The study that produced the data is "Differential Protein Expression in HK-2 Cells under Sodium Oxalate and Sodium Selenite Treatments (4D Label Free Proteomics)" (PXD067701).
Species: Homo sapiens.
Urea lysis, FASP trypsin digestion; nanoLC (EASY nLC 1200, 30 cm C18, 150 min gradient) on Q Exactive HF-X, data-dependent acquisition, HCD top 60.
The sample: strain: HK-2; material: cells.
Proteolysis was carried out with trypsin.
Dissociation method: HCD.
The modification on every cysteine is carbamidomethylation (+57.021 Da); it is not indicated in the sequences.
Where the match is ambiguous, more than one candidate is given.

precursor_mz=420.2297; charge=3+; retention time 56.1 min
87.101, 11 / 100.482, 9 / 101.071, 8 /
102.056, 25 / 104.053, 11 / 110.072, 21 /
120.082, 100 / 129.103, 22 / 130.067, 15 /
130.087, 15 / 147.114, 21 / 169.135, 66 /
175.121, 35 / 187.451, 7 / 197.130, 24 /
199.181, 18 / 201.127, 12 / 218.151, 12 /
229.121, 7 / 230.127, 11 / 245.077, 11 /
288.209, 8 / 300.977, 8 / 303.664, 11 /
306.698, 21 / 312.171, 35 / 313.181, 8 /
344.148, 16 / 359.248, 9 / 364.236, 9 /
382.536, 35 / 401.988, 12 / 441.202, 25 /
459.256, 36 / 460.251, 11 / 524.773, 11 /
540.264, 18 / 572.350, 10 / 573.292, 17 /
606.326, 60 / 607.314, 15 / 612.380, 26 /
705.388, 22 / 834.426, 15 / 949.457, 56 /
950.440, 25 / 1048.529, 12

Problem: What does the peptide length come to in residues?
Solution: It has 10 residues.

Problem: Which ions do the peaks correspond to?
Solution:
102.056: imm. E
110.072: imm. H
120.082: imm. F
175.121: y1
230.127: y3 2+
303.664: y4 2+
344.148: VDE internal
441.202: PVDE internal
459.256: y3
524.773: y8 2+
573.292: y9 2+
606.326: y4
705.388: y5
834.426: y6
949.457: y7
1048.529: y8

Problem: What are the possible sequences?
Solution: IPVDEVFFHR (99%)